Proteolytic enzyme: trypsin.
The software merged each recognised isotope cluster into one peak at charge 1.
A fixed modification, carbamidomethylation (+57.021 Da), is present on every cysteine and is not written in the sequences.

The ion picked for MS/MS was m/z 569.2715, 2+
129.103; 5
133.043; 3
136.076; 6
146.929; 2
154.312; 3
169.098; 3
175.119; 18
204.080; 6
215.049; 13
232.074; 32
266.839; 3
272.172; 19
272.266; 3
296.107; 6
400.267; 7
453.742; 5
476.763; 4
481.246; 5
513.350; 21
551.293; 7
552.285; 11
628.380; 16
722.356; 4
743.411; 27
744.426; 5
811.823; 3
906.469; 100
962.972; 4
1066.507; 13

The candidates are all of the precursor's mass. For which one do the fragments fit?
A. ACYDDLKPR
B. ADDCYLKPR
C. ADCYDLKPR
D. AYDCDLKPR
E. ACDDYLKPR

Answer: A

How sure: 0.99
Fragment matches:
ion	m/z
y7	906.469
b2	232.074
y6	743.411
y4	513.350
y2	272.172
y1	175.119
y5	628.380
y8	1066.507
y3	400.267
a2	204.080
immonium Y	136.076
y7²⁺	453.742
immonium C(cam)	133.043